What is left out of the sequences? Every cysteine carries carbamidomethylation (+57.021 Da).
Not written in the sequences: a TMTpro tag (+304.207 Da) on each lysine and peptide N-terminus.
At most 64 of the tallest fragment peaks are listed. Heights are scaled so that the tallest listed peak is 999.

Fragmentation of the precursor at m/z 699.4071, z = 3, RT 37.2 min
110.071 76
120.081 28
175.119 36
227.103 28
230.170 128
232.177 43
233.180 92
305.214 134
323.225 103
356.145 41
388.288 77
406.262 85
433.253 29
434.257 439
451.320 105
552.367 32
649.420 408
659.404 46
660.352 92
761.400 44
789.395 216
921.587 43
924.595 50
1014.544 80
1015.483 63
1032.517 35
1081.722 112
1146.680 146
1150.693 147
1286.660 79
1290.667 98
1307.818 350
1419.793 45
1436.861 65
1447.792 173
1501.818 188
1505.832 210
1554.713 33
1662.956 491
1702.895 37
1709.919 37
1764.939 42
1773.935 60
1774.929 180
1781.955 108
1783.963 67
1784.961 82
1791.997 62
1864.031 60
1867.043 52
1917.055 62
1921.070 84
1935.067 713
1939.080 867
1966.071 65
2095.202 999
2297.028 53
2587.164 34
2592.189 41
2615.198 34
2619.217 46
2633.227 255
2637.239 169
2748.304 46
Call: EPEEPEKPTK, confident
Modifications: only the fixed ones
Molecular formula: C75[13C]21H157N15[15N]6O29
Calculated monoisotopic mass: 2095.1983 Da
Share of listed intensity explained: 34%
Precursor neutral mass: 2095.199 Da
Order not fixed by the main ion series: P2-E3, P5-E6
What each peak is:
1662.956  y9
434.257  b1
649.420  y3
1307.818  y6
789.395  b4
1447.792  b7
305.214  tag ion
1081.722  y4
451.320  y1
660.352  b3
406.262  a1
1014.544  int. PEEPEK
1436.861  y7
1015.483  b6
659.404  int. PEK
1419.793  a7
761.400  a4
356.145  int. PEE
552.367  y2

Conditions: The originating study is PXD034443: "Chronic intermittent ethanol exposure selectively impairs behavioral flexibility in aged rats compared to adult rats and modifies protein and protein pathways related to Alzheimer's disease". Derived from Rattus norvegicus. The sample: material: hippocampus; time: aged (70 weeks old at start); tmt mix: ethanol gavage and water gavage rats; fraction: 18. The proteins were cleaved with trypsin. Acquired on Q Exactive HF.